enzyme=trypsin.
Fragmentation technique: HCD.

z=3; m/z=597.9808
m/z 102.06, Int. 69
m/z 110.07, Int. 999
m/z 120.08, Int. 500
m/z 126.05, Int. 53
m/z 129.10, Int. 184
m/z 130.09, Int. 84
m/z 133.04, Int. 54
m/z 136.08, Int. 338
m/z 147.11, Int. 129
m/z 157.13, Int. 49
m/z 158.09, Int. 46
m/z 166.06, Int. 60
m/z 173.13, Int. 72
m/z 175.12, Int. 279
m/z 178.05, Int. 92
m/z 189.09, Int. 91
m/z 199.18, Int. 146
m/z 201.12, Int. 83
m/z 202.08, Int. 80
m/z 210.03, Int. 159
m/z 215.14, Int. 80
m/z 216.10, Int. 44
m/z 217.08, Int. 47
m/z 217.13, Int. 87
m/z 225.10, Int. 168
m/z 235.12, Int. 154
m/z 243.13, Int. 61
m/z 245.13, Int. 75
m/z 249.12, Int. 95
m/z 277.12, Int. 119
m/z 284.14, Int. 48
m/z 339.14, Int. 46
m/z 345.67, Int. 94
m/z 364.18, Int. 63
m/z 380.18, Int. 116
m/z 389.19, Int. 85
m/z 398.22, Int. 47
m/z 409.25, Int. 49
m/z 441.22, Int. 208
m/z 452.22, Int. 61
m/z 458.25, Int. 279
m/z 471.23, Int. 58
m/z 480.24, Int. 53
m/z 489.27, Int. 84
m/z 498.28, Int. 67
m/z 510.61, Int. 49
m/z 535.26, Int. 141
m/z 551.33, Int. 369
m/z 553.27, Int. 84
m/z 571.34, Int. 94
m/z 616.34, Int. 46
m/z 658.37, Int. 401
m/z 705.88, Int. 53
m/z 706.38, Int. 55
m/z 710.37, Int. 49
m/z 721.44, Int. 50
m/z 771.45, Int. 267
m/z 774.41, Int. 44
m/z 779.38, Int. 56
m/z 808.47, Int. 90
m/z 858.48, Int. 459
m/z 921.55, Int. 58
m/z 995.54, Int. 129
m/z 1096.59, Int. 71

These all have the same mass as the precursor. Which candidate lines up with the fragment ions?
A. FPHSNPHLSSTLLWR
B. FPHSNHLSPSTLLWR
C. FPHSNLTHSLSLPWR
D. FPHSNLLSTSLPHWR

C
Matched b and y fragment ions: 4 for A, 4 for B, 12 for C and 6 for D.

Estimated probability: 99%
Identified fragments: 110.07 (imm. H), 120.08 (imm. F), 858.48 (y7), 658.37 (y5), 458.25 (y3), 175.12 (y1), 771.45 (y6), 441.22 (y3-NH3), 225.10 (int(HS)), 235.12 (int(PH)), 995.54 (y8), 571.34 (y4), 217.13 (a2), 489.27 (y8-H2O(2+)), 201.12 (int(SL)), 215.14 (int(LT)), 202.08 (int(SN)), 245.13 (b2), 173.13 (int(SL-CO)), 1096.59 (y9), 498.28 (y8(2+)), 364.18 (b3-H2O), 452.22 (int(HSNL)), 779.38 (b7-H2O), 706.38 (y12(2+) iso1), 705.88 (y12(2+)), 284.14 (int(PW)), 158.09 (y1-NH3), 339.14 (int(HSN)), 774.41 (y13(2+))